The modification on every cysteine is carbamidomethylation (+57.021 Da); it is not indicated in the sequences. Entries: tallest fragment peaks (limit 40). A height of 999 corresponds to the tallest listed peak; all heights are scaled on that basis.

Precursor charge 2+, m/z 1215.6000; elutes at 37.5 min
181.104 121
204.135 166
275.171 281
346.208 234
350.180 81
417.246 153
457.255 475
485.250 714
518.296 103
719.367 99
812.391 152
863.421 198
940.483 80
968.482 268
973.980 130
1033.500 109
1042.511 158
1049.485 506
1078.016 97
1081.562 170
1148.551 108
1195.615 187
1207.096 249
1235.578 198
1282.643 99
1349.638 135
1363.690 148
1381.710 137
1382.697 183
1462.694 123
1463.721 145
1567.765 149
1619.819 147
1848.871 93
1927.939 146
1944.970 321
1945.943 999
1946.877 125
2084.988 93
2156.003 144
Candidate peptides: {"YLAHPTEGVLNSVGEGSSNTAAAGK": "99%"}
Chemical formula: C103H164N30O38; Calculated mass: 2429.1823 Da; Share of listed intensity explained: 80%; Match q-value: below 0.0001; Protein: PCI domain-containing protein (SMACR_06143, A0A8S8ZEF2); Measured neutral mass: 2429.185 Da; Residues the ladder does not order: Y1-H4, T6-E7, G8-V9, G14-E15, G16-S17, S18-N19, G24-K25
Fragment matches:
204.135 → y2
275.171 → y3
346.208 → y4
417.246 → y5
457.255 → a4
485.250 → b4
518.296 → y6
719.367 → y8
812.391 → b7
863.421 → y10
940.483 → a9
968.482 → b9
1033.500 → y22-NH3++
1049.485 → y12
1081.562 → b10
1148.551 → y13
1195.615 → b11
1207.096 → parent-NH3++
1235.578 → y14
1282.643 → b12
1349.638 → y15
1363.690 → b13-H2O
1381.710 → b13
1567.765 → b15
1848.871 → y20
1927.939 → y21-H2O
1945.943 → y21
2084.988 → b21
2156.003 → b22

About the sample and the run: The sample comes from Sordaria macrospora. Experimental condition: strain: R19027 (wild type); genotype: wild type; genome: PRJNA391581; material: mycelium; time: 7 days; medium: BMM liquid medium; method: trypsin digestion, pH 8. The enzyme used for digestion was trypsin.